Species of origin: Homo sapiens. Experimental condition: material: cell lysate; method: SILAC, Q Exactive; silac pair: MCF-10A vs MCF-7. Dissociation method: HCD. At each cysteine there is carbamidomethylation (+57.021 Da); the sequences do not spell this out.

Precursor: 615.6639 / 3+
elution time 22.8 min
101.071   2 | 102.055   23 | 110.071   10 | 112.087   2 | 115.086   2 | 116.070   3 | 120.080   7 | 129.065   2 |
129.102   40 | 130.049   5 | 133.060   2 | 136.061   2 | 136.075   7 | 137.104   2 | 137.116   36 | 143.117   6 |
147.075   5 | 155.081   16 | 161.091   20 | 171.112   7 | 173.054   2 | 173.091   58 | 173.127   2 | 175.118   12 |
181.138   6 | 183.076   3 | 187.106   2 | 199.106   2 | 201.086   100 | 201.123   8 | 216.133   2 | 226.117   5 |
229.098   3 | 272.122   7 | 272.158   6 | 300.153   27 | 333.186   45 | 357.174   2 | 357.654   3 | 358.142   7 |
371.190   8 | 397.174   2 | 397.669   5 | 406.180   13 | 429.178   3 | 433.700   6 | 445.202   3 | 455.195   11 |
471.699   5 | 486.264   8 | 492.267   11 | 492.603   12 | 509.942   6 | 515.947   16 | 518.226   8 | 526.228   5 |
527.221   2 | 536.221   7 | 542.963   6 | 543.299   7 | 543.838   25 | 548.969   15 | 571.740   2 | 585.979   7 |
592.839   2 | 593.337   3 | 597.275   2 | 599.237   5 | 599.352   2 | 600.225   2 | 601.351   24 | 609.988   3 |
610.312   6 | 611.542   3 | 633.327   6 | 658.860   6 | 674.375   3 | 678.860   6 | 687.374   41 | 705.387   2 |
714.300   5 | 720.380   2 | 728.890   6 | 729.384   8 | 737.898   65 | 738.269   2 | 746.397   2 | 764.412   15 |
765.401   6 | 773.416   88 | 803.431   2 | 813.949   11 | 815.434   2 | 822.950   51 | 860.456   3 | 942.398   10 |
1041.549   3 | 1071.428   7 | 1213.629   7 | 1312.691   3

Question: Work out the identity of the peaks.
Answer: [(175.12, "y1 +R"), (333.19, "y3 +SA"), (674.38, "y6 +IID"), (543.84, "y9 2+ +KKR"), (601.35, "y10 2+ +D"), (658.86, "y11 2+ +D"), (687.37, "y12 2+ +G"), (737.90, "y13 2+ +T"), (773.42, "y14 2+ +A"), (515.95, "y14 3+"), (822.95, "y15 2+ +V"), (548.97, "y15 3+"), (201.09, "b2 +AE"), (300.15, "b3 +V"), (371.19, "b4 +A"), (592.84, "y10-NH3 2+"), (678.86, "y12-NH3 2+"), (728.89, "y13-H2O 2+"), (729.38, "y13-NH3 2+"), (764.41, "y14-H2O 2+"), (813.95, "y15-H2O 2+"), (183.08, "b2-H2O"), (173.09, "a2"), (272.16, "a3"), (609.99, "parent-NH3 3+"), (143.12, "int VA-CO"), (171.11, "int VA"), (173.05, "int GD"), (102.06, "imm E"), (112.09, "imm R-NH3"), (593.34, "y10-NH3 2+ isotope")]

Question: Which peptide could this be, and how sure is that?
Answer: AEVATGDDKKRIIDSAR (confidence 99%)